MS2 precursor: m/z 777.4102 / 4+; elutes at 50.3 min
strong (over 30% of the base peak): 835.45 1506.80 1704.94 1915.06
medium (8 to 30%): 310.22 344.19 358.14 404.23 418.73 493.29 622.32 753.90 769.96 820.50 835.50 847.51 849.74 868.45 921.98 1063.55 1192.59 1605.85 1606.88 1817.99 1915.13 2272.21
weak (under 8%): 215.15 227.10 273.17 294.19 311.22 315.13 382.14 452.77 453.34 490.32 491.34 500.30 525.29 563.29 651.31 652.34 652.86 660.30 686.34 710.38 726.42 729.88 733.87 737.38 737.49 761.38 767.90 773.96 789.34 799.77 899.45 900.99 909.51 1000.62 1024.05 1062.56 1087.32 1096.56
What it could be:
1. GH[Carbamidomethyl]KIENVPEMPLVVSDSAEAVEKTSAAIK - long shot, 15%
2. GHK[Carbamidomethyl]IENVPEMPLVVSDSAEAVEKTSAAIK - long shot, 15%
3. [Carbamidomethyl]-GHKIENVPEMPLVVSDSAEAVEKTSAAIK - long shot, 10%
Same sequence; the site is what is uncertain.
Fragment annotation, assuming the first: 1915.06 y19; 835.45 b7; 1704.94 y17; 1506.80 y15; 1192.59 b10; 1605.85 y16; 358.14 internal-PEM; 2272.21 y22; 493.29 b4; 1817.99 y18; 753.90 y15++; 847.51 y8; 622.32 b5; 900.99 y18-NH3++; 909.51 y18++; 652.86 y13++; 563.29 b15+++; 500.30 y10-H2O++; 227.10 internal-PE; 710.38 y14++

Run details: The sample was obtained from Arabidopsis thaliana. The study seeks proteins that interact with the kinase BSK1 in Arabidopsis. Experimental condition: material: seedlings; time: 10 days; extract: anti-GFP immunoprecipitation. Proteolysis was carried out with trypsin. How were the spectra acquired? On timsTOF Pro, using CID.